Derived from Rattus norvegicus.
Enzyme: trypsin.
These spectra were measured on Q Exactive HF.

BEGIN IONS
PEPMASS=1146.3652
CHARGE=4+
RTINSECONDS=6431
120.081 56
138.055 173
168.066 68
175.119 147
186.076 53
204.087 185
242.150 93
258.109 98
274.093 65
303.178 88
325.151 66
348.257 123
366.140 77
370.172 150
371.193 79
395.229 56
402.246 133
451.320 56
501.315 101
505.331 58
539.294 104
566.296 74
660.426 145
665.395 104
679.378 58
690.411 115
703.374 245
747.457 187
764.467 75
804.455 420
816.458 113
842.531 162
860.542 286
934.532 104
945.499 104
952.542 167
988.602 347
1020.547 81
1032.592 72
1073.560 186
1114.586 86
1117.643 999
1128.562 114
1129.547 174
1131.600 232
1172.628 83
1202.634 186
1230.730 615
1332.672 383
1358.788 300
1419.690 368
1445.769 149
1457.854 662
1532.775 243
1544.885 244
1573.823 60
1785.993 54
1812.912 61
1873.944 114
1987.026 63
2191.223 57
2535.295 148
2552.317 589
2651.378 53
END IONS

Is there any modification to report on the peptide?
Yes, this peptide has a TMTpro tag on the N-terminus and carbamidomethylation on C30.

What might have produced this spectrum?
(tmtpro)-LELSLQELQVSSTAAGVPGTNPVLNNLLSC(cam)VQEISDVVQR
Confidence in the match: 0.99
Not ruled out: none

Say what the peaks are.
175.119 → y(1)+
242.150 → internal LQ
258.109 → internal QE
303.178 → y(2)+
370.172 → internal PGTN
371.193 → internal LQE
402.246 → y(3)+
501.315 → y(4)+
566.296 → internal PGTNPV
660.426 → b(3)+
703.374 → y(6)+
747.457 → b(4)+
816.458 → y(7)+
842.531 → b(5)-H2O+
860.542 → b(5)+
945.499 → y(8)+
988.602 → b(6)+
1073.560 → y(9)+
1117.643 → b(7)+
1172.628 → y(10)+
1230.730 → b(8)+
1358.788 → b(9)+
1419.690 → y(12)+
1457.854 → b(10)+
1532.775 → y(13)+
1544.885 → b(11)+
1785.993 → b(14)-H2O+
1873.944 → y(16)+
1987.026 → y(17)+
2535.295 → y(23)-NH3+
2552.317 → y(23)+
2651.378 → y(24)+

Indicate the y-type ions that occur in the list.
y1, y2, y3, y4, y6, y7, y8, y9, y10, y12, y13, y16, y17, y23 and y24.

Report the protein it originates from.
Tyrosine-protein kinase (Abl2, F1M0N1), residues 1123 to 1162.